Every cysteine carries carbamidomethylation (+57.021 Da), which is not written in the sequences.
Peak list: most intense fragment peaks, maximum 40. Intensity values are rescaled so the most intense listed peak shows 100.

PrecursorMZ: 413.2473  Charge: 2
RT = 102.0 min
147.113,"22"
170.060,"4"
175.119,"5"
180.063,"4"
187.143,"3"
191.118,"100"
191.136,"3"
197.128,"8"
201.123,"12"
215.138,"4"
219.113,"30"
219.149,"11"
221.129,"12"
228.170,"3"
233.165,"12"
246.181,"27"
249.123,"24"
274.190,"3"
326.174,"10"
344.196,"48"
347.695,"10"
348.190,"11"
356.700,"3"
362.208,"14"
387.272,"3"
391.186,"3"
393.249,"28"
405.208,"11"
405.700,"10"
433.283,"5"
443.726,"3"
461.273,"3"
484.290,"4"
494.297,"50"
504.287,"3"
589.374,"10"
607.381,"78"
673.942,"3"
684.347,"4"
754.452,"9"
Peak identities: 147.113 = y1+ +K | 246.181 = y2+ +V | 393.249 = y3+ +F | 494.297 = y4+ +T | 607.381 = y5+ +L | 754.452 = y6+ +F | 219.113 = b2+ +AF | 228.170 = y2-H2O+ | 589.374 = y5-H2O+ | 191.118 = a2+ | 187.143 = internal-LT-CO | 197.128 = internal-LT-H2O | 215.138 = internal-LT | 221.129 = internal-TF-CO | 249.123 = internal-TF | 344.196 = internal-FLT-H2O | 348.190 = internal-TFV | 362.208 = internal-FLT | 461.273 = internal-LTFV
Matches:
  AFLTFVK | 0.99
Mods: none | Elemental formula: C42H64N8O9 | Theoretical neutral mass: 824.4796 Da | Precursor error: +0.5 ppm | Share of listed intensity explained: 79% | Bonds covered: 6 of 6 | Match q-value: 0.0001 | Source protein: Ribosomal RNA small subunit methyltransferase A (rsmA, Q6MQ47) | Organism: Bdellovibrio bacteriovorus | Observed mass: 824.480 Da | Residues the ladder does not order: none

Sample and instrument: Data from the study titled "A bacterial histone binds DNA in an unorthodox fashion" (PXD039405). Sample details: organism: Bdellovibrio bacteriovorus; material: cells; extract: whole cell extract; method: Q Exactive, HCD, 120 min gradient. Proteolysis: trypsin. The data were collected using HCD fragmentation.